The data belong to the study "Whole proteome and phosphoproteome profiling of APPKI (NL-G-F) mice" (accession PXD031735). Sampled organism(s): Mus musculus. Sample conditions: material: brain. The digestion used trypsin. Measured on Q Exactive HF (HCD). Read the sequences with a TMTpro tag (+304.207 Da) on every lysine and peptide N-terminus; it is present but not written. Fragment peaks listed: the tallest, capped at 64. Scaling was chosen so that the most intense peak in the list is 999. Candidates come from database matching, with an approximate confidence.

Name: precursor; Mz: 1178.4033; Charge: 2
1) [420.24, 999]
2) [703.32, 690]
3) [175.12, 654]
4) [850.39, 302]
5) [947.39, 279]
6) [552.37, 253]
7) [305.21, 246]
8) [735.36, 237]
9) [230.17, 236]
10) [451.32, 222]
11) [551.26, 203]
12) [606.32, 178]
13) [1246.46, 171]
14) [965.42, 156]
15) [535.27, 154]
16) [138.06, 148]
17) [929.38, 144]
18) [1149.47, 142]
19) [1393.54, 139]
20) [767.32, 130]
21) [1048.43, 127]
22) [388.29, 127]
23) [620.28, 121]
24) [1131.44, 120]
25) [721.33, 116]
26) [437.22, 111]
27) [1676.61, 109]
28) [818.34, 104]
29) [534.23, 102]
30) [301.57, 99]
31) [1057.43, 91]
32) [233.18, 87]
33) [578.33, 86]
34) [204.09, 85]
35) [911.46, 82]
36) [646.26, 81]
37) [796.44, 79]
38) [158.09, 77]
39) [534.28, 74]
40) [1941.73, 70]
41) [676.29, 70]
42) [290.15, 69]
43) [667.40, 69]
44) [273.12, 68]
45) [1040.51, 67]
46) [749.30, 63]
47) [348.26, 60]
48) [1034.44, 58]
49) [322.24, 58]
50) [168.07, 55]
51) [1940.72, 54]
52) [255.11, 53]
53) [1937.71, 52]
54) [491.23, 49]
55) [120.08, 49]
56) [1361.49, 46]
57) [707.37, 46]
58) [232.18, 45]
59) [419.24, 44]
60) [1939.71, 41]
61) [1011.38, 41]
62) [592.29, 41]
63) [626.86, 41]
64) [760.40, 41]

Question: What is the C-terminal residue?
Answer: The residue is arginine (R).

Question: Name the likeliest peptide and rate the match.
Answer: DWEDDS[Phospho]DEDM[Oxidation]S[Phospho]NFDR
Reliability: secure
Other contenders: none in contention

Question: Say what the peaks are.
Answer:
175.12 → y1
290.15 → y2
437.22 → y3
551.26 → y4
420.24 → b1
606.32 → b2
735.36 → b3
850.39 → b4
965.42 → b5
158.09 → y1-NH3
273.12 → y2-NH3
534.23 → y4-NH3
620.28 → y5-H3PO4
767.32 → y6-H3PO4
1011.38 → y8-H3PO4
1034.44 → b6-H3PO4
1149.47 → b7-H3PO4
1393.54 → b9-H3PO4
578.33 → a2
707.37 → a3
120.08 → imm F
305.21 → whole tag